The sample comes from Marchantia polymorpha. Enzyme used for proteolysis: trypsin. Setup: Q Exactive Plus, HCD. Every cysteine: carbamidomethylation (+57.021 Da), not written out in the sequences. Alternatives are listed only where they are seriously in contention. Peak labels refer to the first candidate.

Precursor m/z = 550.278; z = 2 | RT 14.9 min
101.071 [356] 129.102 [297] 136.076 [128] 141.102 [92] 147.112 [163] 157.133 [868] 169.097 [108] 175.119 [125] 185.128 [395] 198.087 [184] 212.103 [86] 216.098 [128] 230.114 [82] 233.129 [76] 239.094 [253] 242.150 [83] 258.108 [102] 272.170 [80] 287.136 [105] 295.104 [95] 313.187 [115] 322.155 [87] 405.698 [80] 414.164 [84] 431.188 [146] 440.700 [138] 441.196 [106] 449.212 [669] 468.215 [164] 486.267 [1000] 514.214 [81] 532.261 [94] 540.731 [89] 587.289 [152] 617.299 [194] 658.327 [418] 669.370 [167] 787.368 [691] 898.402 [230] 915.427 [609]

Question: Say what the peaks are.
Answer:
431.188  y4
587.289  y5
658.327  y6
787.368  y7
915.427  y8
185.128  b2
313.187  b3
669.370  b6
414.164  y4-NH3
898.402  y8-NH3
449.212  y8-H2O++
157.133  a2
212.103  internal PN
230.114  internal QE-CO
242.150  internal LQ
258.108  internal QE
101.071  imm Q

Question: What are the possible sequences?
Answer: ALQEARPNNS
Conf.: 99%

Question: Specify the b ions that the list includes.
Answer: b2, b3 and b6.

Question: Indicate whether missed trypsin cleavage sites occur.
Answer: No missed sites.

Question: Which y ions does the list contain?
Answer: y4, y5, y6, y7 and y8.